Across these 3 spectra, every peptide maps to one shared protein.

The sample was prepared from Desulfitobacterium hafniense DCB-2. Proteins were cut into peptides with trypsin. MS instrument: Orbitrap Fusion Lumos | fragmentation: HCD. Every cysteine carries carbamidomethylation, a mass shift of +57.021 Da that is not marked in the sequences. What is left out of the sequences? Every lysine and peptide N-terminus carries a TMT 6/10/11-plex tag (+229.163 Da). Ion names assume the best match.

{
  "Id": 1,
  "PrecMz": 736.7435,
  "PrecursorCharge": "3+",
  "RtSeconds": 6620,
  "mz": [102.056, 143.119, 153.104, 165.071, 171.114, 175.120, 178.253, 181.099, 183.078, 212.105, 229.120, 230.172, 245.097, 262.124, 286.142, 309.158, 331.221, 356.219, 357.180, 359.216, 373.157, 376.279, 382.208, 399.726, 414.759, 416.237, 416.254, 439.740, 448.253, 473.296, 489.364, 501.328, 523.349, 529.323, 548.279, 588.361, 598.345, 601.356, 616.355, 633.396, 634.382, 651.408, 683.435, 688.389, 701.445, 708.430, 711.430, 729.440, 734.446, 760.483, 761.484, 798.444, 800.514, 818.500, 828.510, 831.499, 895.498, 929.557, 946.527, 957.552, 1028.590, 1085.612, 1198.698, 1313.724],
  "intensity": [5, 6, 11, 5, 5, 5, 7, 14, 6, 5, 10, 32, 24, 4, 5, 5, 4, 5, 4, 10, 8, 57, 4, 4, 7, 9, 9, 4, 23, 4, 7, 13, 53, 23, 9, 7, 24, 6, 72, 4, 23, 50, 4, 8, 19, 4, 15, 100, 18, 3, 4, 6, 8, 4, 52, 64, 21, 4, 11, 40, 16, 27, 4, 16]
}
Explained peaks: 102.056 [imm(E)], 143.119 [GL-CO internal], 171.114 [GL internal], 229.120 [VE internal], 230.172 [intact tag], 245.097 [PM(ox) internal], 286.142 [GLD internal], 331.221 [a1], 357.180 [VEAG internal], 359.216 [b1], 373.157 [PM(ox)Q internal], 376.279 [y1], 399.726 [y4++], 416.237 [b2], 416.254 [y5-CH4SO++], 439.740 [y5-NH3++], 448.253 [y5++], 501.328 [a3], 523.349 [y2], 529.323 [b3], 588.361 [a4], 598.345 [b4-H2O], 616.355 [b4], 633.396 [y3-H2O], 634.382 [y3-NH3], 651.408 [y3], 701.445 [a5], 711.430 [b5-H2O], 729.440 [b5], 734.446 [y4-CH4SO], 798.444 [y4], 800.514 [a6], 828.510 [b6], 831.499 [y5-CH4SO], 895.498 [y5], 929.557 [a7], 946.527 [y6-CH4SO], 957.552 [b7], 1028.590 [b8], 1085.612 [b9], 1198.698 [b10], 1313.724 [b11]
Match: EGLSLVEAGLDPM(ox)QFK
How sure: very strong, 99%

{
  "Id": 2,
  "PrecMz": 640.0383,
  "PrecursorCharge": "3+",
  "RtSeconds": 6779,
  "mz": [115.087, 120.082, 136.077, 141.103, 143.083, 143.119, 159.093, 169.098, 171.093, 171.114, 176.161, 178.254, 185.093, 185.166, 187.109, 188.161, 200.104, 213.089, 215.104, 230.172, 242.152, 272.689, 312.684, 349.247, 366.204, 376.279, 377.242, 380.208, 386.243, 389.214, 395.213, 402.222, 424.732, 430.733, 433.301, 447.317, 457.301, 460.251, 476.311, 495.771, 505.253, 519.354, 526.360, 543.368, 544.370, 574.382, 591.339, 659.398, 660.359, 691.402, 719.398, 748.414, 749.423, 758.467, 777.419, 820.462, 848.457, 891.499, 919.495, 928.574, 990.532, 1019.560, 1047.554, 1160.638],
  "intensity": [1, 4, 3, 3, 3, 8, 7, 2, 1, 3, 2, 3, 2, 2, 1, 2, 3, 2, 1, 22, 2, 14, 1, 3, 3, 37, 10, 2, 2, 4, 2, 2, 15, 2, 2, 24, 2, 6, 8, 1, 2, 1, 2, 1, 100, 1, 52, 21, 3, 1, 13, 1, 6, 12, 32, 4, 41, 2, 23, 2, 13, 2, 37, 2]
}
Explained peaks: 115.087 [AA-CO internal], 120.082 [imm(F)], 141.103 [PA-CO internal], 143.083 [AA internal], 143.119 [GI-CO internal], 159.093 [imm(W)], 169.098 [PA internal], 171.114 [GI internal], 185.093 [DP-CO internal], 187.109 [VD-CO internal], 200.104 [AAG internal], 213.089 [DP internal], 215.104 [VD internal], 230.172 [intact tag], 242.152 [AGI internal], 272.689 [y3++], 349.247 [a1], 376.279 [y1], 377.242 [b1], 447.317 [y2], 476.311 [b2], 526.360 [y3-H2O], 544.370 [y3], 591.339 [b3], 659.398 [y4], 749.423 [a4], 758.467 [y5], 777.419 [b4], 820.462 [a5], 848.457 [b5], 891.499 [a6], 919.495 [b6], 928.574 [y7], 990.532 [b7], 1019.560 [a8], 1047.554 [b8], 1160.638 [b9]
Match: FVDWAAAGIVDPAK
How sure: very strong, 99%

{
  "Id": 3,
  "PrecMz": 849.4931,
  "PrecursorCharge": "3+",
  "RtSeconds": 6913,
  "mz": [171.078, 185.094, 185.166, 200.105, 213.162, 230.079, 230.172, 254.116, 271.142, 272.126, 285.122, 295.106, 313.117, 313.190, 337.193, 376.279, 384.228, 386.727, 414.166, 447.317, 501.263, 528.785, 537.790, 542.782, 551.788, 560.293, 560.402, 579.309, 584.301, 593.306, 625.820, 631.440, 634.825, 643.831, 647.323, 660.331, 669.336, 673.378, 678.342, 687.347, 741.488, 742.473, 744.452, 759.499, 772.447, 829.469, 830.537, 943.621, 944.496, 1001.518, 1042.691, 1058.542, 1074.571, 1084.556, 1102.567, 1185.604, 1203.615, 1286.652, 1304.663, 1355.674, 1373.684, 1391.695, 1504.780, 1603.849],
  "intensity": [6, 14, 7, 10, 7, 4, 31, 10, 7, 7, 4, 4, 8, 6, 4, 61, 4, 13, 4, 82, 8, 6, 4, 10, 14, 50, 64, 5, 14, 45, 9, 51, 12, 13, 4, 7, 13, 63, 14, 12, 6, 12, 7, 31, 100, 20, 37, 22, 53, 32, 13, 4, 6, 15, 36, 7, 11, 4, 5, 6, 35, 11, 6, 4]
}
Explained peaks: 185.166 [LV-CO internal], 200.105 [AQ internal], 213.162 [LV internal], 230.079 [ND internal], 230.172 [intact tag], 271.142 [AQA internal], 272.126 [VGD internal], 313.190 [LAQ internal], 376.279 [y1], 384.228 [LAQA internal], 447.317 [y2], 560.293 [b3], 560.402 [y3], 631.440 [y4], 673.378 [b4], 742.473 [y5-NH3], 744.452 [a5], 759.499 [y5], 772.447 [b5], 829.469 [b6], 830.537 [y6], 943.621 [y7], 944.496 [b7], 1001.518 [b8], 1042.691 [y8], 1074.571 [a9], 1084.556 [b9-H2O], 1102.567 [b9], 1185.604 [b10-H2O], 1203.615 [b10], 1286.652 [b11-H2O], 1304.663 [b11], 1373.684 [b12-H2O], 1391.695 [b12], 1504.780 [b13], 1603.849 [b14]
Match: TNDLVGDGTTTSIVLAQALAK
How sure: very strong, 99%

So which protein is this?
60 kDa chaperonin (Dhaf_0735, B8FW13).

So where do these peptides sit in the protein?
TNDLVGDGTTTSIVLAQALAK (72-92), EGLSLVEAGLDPMQFK (93-108), FVDWAAAGIVDPAK (475-488).

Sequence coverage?
Sequence coverage is 10% (51 of 515 residues).